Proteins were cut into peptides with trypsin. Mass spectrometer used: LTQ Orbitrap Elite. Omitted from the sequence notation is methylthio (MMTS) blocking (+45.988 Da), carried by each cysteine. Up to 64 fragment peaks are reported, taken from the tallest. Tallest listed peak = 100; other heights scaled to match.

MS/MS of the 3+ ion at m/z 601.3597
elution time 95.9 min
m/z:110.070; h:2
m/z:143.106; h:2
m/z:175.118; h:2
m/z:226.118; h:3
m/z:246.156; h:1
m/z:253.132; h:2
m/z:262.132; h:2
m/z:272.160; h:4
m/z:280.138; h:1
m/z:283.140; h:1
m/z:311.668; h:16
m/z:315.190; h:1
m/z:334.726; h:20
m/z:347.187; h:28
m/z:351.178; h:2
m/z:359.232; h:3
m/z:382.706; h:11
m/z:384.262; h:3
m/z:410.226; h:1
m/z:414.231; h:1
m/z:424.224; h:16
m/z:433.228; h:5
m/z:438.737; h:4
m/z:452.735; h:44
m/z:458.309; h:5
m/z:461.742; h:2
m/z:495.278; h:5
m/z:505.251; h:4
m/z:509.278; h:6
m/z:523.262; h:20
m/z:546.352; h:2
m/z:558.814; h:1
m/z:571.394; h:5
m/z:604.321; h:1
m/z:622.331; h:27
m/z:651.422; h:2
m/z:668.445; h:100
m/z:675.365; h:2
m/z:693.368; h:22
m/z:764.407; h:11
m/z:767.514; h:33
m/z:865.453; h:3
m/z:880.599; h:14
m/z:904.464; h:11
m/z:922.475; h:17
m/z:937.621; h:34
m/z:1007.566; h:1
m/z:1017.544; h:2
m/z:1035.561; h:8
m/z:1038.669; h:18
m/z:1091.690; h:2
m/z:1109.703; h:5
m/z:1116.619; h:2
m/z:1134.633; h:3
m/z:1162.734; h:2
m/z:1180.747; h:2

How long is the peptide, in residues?
It contains 19 residues.

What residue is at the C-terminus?
Arginine, i.e. R.

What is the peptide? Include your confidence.
HAAATAVAATGIVPLVLAR (near certain)

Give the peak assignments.
y6 668.445, b11-18^2 452.735, y9 937.621, y7 767.514, b8^2 347.187, b7 622.331, b8 693.368, b6 523.262, y6^2 334.726, y10 1038.669, b11 922.475, b10-18^2 424.224, b7^2 311.668, y8 880.599, b11-18 904.464, b9 764.407, b9^2 382.706, b12 1035.561, b12-18^2 509.278, y4 458.309, b10^2 433.228, y11 1109.703, y5 571.394, int(TAV) 272.160, b6-18 505.251, y7^2 384.262, b13 1134.633, b10 865.453, y6-17 651.422, y11-18 1091.690, b11^2 461.742, y12 1180.747, b6-18^2 253.132, y12-18 1162.734, b4 351.178, y1 175.118, b12-18 1017.544, immonium H 110.070, b6^2 262.132, y11-18^2 546.352, b13-18 1116.619, b8-18 675.365, b7-18 604.321, b13-18^2 558.814, y2 246.156, b3 280.138, a12 1007.566

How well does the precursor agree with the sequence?
The error is -0.1 ppm relative to the theoretical m/z of 601.3597.

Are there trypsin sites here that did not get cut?
It has none.

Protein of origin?
Large ribosomal subunit protein uL4 (POCTA_138.1.T1060141, A0A8S1Y0B0, Paramecium octaurelia), residues 123 to 141.

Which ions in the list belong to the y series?
y1, y2, y4, y5, y6, y7, y8, y9, y10, y11 and y12.